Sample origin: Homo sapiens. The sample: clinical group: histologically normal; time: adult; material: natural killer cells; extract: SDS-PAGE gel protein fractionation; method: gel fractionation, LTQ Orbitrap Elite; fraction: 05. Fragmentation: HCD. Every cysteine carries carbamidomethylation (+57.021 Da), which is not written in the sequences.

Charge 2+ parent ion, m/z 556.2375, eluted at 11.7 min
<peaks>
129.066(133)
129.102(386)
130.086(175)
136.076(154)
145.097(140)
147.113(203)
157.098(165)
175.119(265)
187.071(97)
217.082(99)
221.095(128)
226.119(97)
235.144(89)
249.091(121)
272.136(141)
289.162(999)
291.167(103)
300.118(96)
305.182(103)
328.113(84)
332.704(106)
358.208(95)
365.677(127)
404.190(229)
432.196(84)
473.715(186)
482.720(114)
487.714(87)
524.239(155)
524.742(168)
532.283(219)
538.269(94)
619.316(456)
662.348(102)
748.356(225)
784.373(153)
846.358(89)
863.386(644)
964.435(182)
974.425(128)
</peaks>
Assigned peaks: y1 (175.119); int(TD) (217.082); a2 (221.095); b2 (249.091); y2-NH3 (272.136); y2 (289.162); b3-CH4SO (300.118); y6-H2O++ (365.677); y3 (404.190); y7++ (432.196); y8-H2O++ (473.715); y8++ (482.720); prec-CH4SO++ (524.239); prec-CH4SO++ M+1 (524.742); y4 (532.283); y5 (619.316); y6 (748.356); y7-NH3 (846.358); y7 (863.386); y8 (964.435)
Proposed sequence: M(+15.99)TDESKDNR
Confidence: secure
Molecular formula: C41H70N14O20S
Monoisotopic mass: 1110.4612 Da
Precursor mass error: -0.6 ppm
Matched intensity: 64%
Backbone bonds with an ion: 8 of 8
Source protein: Dedicator of cytokinesis protein 2 (DOCK2, Q92608)
Location: 1192-1200